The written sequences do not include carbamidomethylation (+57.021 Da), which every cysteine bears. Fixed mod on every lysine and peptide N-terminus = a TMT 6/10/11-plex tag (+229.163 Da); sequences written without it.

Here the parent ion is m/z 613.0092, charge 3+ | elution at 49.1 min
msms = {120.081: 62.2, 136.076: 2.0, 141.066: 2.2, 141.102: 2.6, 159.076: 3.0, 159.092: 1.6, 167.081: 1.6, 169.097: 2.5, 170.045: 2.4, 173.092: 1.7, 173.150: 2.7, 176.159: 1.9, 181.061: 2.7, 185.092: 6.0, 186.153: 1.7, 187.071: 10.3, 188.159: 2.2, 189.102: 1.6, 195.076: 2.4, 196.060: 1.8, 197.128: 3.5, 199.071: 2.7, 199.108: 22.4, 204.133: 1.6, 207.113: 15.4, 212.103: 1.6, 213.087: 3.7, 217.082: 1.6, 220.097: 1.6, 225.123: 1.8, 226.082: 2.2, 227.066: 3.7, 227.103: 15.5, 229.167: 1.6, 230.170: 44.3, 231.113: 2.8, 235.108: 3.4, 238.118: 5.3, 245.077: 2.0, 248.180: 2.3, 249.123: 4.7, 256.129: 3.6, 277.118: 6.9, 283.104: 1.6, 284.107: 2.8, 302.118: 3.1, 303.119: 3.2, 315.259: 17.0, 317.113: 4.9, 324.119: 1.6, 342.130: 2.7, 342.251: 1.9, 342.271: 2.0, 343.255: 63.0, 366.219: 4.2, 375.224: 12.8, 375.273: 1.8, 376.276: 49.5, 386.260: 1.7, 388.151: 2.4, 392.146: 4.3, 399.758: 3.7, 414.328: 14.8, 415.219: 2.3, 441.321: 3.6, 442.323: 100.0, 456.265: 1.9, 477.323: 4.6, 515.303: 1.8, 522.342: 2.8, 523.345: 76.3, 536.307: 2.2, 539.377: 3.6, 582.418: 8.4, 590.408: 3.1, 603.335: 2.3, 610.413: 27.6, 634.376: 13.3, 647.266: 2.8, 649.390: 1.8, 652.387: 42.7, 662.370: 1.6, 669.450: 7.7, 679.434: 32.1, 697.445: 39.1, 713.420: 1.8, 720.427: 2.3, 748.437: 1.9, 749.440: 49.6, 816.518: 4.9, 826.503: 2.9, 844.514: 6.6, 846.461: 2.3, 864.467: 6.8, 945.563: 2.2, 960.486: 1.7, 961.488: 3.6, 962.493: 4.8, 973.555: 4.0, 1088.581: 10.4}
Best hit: LVPASFEDPEFK (0.99)
Molecular formula: C81[13C]8H135N15[15N]2O24; Calculated monoisotopic mass: 1836.0075 Da; Share of listed intensity explained: 87%; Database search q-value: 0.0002; Organism: Rattus norvegicus
Identified fragments:
| m/z | ion |
|---|---|
| 120.081 | F immonium |
| 141.066 | int AS-H2O |
| 141.102 | int PA-CO |
| 159.076 | int AS |
| 169.097 | int PA |
| 185.092 | int DP-CO |
| 197.128 | int VP |
| 199.108 | int PE-CO |
| 207.113 | int SF-CO |
| 213.087 | int DP |
| 217.082 | int ED-CO |
| 227.066 | int ED-H2O |
| 227.103 | int PE |
| 230.170 | tag ion |
| 235.108 | int SF |
| 238.118 | int PAS-H2O |
| 245.077 | int ED |
| 249.123 | int FE-CO |
| 256.129 | int PAS |
| 277.118 | int FE |
| 315.259 | a1 |
| 324.119 | int EDP-H2O |
| 342.130 | int EDP |
| 343.255 | b1 |
| 366.219 | y4-H2O++ |
| 375.224 | y4++ |
| 376.276 | y1 |
| 392.146 | int FED |
| 414.328 | a2 |
| 442.323 | b2 |
| 523.345 | y2 |
| 539.377 | b3 |
| 582.418 | a4 |
| 610.413 | b4 |
| 634.376 | y3-H2O |
| 647.266 | int PASFED |
| 652.387 | y3 |
| 669.450 | a5 |
| 679.434 | b5-H2O |
| 697.445 | b5 |
| 749.440 | y4 |
| 816.518 | a6 |
| 826.503 | b6-H2O |
| 844.514 | b6 |
| 846.461 | y5-H2O |
| 864.467 | y5 |
| 945.563 | a7 |
| 973.555 | b7 |
| 1088.581 | b8 |

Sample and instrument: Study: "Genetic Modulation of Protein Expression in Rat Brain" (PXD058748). The specimen is from Rattus norvegicus. Sample conditions: material: whole brain. The sample was digested using trypsin. These are HCD spectra acquired on Orbitrap Fusion.